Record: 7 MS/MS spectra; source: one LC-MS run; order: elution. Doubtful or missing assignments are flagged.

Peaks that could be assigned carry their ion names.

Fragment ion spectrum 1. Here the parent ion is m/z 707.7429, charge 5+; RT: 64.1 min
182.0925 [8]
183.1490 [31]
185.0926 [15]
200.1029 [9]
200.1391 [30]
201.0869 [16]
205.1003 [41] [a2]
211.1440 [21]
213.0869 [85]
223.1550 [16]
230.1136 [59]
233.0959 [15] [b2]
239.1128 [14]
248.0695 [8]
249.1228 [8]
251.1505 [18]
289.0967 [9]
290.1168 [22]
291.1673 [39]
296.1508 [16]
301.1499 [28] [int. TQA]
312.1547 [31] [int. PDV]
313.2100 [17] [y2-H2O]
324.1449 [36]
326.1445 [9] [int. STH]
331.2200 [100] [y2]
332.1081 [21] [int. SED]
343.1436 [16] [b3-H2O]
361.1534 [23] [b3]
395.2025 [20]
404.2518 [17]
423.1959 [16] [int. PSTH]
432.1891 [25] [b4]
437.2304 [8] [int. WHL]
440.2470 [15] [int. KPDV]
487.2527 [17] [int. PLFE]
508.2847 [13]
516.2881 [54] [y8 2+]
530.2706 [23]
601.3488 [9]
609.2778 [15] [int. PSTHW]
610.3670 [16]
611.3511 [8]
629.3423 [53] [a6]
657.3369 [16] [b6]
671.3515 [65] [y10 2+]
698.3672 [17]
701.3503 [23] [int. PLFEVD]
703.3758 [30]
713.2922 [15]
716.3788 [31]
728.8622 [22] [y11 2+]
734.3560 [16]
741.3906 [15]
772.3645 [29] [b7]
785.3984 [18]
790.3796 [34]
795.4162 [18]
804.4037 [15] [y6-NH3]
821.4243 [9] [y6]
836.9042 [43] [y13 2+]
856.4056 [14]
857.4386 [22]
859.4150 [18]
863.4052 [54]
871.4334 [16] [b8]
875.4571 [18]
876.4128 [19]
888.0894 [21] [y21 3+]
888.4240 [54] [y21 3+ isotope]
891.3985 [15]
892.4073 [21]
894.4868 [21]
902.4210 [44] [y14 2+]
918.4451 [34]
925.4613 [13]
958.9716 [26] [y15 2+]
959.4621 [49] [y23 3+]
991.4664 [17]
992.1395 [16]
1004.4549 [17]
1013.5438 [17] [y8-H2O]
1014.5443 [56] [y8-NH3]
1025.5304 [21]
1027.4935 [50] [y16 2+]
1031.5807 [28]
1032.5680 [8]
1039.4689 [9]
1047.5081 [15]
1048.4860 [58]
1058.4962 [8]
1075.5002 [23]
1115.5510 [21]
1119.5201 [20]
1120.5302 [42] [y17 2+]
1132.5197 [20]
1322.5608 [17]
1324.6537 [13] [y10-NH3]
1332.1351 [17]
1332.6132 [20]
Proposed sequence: MTQAKPDVPSTHWHLMSEDFYPLFEVDRR isolated at M+2, confident
Calculated mass: 3531.6704 Da | Share of listed intensity explained: 45% | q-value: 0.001 | Neutral mass: 3533.678 Da (M+2 peak)

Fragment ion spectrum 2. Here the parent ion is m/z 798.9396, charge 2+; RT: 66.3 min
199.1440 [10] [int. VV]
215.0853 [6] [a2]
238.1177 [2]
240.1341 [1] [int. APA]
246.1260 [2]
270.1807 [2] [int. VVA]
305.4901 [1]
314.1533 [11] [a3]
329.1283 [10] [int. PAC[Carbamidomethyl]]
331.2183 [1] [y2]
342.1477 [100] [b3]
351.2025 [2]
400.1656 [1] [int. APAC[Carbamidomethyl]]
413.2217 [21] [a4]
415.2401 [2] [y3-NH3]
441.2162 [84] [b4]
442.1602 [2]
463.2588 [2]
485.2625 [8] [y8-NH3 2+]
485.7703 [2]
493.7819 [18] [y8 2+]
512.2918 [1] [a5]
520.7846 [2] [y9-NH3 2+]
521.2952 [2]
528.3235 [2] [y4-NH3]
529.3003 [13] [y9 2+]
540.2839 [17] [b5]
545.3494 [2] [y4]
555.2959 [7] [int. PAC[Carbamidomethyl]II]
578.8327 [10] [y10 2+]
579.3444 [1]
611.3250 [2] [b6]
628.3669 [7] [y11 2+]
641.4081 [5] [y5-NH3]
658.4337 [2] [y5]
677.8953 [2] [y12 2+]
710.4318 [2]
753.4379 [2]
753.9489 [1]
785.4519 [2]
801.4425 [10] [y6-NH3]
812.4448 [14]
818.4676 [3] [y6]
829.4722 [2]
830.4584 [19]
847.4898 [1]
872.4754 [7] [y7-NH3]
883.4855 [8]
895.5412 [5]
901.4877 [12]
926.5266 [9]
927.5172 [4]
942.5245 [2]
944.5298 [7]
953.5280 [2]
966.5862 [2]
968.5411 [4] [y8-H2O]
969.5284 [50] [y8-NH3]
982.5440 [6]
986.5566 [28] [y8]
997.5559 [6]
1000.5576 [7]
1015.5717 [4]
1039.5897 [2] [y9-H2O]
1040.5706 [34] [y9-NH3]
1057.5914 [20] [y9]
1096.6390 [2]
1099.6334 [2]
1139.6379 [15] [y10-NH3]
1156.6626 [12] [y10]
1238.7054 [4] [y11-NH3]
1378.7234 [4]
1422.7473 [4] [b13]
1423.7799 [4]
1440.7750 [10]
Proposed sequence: C[Pyro-carbamidomethyl]VVVVAPAC[Carbamidomethyl]IITRR, likely
Neutral mass: 1595.865 Da

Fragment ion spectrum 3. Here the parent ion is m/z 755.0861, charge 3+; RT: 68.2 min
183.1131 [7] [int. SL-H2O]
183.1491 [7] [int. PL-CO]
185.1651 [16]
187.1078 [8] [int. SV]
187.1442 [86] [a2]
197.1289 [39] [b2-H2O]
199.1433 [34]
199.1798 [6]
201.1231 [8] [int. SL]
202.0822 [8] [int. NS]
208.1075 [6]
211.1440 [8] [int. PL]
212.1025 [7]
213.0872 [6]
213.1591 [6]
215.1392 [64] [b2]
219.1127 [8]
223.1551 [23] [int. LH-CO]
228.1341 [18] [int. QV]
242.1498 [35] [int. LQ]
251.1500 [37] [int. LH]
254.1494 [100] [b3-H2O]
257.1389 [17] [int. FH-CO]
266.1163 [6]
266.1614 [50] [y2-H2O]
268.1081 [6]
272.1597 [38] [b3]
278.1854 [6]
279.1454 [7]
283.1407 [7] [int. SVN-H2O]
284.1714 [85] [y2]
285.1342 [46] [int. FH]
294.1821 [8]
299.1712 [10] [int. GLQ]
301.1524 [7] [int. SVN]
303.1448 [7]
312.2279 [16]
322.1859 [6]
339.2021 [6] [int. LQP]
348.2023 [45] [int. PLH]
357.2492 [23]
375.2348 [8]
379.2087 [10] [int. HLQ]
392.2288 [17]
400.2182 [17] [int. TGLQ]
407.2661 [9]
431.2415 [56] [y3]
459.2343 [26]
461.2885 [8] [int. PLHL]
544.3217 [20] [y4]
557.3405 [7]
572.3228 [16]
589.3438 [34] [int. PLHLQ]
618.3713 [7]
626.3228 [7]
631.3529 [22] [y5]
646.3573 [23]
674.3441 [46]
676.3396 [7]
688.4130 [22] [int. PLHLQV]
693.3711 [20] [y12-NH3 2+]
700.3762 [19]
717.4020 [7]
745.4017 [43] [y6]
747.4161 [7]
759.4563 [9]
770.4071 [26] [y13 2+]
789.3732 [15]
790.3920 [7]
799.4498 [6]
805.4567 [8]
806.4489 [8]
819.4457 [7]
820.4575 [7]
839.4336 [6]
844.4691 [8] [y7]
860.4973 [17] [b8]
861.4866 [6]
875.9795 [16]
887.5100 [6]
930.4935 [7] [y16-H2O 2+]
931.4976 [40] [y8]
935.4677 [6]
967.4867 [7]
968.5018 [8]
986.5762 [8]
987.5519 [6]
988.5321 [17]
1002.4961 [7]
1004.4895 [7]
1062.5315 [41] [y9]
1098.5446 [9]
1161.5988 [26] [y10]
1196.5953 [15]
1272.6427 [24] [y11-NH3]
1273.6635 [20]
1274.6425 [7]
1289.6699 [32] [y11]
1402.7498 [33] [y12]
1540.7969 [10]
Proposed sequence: LTGLQPLHLQVMSVNSLFHK isolated at M+1, confident
Calculated mass: 2261.2354 Da | Share of listed intensity explained: 68% | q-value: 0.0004 | Neutral mass: 2262.236 Da (M+1 peak)

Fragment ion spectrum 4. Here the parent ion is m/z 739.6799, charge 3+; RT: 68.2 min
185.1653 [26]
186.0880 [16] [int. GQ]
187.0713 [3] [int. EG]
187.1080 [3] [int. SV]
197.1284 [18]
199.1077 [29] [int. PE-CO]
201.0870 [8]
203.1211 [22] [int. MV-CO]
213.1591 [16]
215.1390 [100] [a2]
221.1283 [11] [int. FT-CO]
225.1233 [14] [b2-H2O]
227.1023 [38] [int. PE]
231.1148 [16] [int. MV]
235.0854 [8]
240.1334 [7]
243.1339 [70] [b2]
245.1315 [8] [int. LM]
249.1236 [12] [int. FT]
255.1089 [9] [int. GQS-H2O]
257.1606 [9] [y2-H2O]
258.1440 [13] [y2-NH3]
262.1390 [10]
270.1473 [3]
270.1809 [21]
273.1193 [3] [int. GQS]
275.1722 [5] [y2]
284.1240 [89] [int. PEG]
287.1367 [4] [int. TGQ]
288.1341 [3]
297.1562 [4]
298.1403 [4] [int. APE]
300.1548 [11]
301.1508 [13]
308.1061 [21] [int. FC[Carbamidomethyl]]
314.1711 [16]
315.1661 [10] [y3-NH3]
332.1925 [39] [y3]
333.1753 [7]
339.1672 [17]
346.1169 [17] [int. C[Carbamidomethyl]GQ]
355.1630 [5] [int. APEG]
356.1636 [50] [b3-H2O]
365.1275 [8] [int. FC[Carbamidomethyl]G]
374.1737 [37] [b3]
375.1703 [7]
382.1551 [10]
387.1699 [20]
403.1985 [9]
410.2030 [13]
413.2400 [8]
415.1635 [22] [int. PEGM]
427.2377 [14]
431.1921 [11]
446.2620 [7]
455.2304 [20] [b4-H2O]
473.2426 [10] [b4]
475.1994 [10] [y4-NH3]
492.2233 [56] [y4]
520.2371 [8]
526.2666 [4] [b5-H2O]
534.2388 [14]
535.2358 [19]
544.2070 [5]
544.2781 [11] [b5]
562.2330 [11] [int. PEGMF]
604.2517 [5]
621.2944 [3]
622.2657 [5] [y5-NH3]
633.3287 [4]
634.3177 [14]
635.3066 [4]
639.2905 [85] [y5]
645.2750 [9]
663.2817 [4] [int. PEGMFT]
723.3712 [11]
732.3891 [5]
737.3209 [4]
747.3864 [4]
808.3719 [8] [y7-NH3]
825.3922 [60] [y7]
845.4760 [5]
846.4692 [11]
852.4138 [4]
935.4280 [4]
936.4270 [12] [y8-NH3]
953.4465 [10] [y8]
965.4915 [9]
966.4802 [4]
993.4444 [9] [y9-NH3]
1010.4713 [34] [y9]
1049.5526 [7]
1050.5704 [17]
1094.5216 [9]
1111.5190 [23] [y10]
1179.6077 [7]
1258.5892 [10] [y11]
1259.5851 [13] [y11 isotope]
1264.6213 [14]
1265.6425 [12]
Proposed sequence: ELMVAPEGMFTGQSVFC[Carbamidomethyl]GQK isolated at M+1, confident
Calculated mass: 2215.0112 Da | Share of listed intensity explained: 68% | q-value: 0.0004 | Neutral mass: 2216.018 Da (M+1 peak)

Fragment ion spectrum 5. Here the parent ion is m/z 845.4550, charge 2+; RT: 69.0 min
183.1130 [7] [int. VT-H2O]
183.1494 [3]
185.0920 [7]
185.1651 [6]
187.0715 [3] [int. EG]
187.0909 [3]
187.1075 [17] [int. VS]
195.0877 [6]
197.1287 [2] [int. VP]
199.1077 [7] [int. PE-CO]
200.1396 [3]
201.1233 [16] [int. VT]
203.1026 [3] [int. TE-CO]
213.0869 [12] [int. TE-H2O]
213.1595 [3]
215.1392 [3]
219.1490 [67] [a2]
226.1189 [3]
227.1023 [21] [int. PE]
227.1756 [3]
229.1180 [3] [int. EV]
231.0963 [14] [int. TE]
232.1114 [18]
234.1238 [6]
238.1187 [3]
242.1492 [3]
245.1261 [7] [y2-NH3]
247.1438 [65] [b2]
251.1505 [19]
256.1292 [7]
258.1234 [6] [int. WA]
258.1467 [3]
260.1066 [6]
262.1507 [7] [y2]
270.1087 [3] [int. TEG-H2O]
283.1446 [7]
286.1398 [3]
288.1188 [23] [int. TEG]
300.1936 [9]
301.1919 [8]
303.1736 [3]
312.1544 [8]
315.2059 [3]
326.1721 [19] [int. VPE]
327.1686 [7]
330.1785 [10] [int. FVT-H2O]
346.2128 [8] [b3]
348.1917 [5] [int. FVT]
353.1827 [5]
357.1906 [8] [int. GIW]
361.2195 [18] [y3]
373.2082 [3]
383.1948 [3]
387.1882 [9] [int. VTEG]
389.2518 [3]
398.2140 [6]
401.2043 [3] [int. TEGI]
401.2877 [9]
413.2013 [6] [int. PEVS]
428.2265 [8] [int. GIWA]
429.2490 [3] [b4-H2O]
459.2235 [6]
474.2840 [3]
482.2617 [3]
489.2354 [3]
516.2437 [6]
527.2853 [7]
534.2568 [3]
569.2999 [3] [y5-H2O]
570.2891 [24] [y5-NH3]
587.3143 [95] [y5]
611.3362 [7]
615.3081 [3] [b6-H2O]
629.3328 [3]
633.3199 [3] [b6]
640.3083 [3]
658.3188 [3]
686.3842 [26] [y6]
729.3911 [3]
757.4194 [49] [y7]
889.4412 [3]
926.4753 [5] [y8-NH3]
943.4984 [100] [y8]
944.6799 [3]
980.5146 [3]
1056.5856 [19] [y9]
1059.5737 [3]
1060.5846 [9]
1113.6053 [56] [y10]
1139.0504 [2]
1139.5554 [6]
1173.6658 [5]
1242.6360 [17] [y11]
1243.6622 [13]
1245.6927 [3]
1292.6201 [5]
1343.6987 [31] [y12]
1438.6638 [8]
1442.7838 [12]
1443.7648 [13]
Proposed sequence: VFVTEGIWAVPEVSR isolated at M+1, confident
Calculated mass: 1687.8934 Da | Share of listed intensity explained: 72% | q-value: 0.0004 | Neutral mass: 1688.895 Da (M+1 peak)

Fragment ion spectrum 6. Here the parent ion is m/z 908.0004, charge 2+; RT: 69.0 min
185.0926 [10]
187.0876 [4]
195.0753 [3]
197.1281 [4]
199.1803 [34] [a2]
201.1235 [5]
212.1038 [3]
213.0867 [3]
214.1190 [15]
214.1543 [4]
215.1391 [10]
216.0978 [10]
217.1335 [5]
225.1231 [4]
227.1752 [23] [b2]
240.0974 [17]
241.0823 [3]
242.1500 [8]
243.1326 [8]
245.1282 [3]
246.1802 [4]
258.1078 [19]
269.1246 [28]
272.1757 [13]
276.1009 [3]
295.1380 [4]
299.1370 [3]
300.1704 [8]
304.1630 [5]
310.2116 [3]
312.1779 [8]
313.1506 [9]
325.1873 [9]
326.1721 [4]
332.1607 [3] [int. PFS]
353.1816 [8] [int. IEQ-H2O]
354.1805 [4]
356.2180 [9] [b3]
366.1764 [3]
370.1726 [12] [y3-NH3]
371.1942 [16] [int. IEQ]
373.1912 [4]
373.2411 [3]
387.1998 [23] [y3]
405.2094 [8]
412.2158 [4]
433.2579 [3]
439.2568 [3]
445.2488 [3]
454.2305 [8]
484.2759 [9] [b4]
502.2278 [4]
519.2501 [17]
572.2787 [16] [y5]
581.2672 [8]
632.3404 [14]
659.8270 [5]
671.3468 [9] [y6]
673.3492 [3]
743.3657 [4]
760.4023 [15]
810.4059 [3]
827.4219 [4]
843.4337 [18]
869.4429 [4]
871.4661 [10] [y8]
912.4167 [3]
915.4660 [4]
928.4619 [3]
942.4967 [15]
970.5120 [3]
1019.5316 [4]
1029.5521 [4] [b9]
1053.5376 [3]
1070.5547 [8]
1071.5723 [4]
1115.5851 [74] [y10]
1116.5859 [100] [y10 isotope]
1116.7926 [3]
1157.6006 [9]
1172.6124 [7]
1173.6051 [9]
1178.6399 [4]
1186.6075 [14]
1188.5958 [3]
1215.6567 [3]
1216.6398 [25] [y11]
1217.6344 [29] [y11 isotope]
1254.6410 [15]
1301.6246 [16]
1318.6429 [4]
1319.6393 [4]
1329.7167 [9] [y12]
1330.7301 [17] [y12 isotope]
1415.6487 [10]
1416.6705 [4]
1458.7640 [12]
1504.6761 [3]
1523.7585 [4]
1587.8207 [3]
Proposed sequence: LIEQLTPFSIVGQPDR isolated at M+2, confident
Calculated mass: 1811.9781 Da | Share of listed intensity explained: 44% | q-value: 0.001 | Neutral mass: 1813.986 Da (M+2 peak)

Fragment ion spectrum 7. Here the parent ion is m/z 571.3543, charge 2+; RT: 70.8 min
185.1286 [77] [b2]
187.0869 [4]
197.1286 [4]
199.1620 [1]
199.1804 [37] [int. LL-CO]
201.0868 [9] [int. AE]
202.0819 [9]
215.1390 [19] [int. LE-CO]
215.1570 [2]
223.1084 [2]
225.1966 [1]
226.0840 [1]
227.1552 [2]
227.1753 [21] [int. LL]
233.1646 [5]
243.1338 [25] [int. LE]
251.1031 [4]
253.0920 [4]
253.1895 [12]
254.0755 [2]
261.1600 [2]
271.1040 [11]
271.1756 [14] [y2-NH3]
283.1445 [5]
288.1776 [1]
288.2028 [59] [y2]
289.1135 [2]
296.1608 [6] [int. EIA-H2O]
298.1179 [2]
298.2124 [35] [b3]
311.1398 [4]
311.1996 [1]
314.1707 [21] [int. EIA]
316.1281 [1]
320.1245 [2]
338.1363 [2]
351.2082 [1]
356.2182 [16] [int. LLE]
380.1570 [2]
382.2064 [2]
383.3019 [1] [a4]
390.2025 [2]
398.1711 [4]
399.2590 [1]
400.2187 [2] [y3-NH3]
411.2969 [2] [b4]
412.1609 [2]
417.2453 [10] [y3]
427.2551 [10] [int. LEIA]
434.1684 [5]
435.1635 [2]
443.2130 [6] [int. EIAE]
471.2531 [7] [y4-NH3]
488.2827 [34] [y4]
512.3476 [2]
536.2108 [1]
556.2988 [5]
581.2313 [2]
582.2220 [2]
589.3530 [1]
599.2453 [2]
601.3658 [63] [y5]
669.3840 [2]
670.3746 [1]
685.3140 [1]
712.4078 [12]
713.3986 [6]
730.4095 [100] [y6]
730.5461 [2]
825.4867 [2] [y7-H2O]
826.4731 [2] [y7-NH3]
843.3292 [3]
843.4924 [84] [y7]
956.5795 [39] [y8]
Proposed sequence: ALLLEIAELR isolated at M+1, confident
Calculated mass: 1139.6914 Da | Share of listed intensity explained: 82% | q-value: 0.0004 | Neutral mass: 1140.694 Da (M+1 peak)

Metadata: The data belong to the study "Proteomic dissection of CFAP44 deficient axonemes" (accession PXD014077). The sample originates from Leishmania mexicana MHOM/GT/2001/U1103. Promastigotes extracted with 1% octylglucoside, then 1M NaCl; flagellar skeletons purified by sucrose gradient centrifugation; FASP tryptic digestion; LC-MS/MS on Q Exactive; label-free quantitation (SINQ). Protein digestion was performed with trypsin. Instrument: Q Exactive (fragmentation by HCD).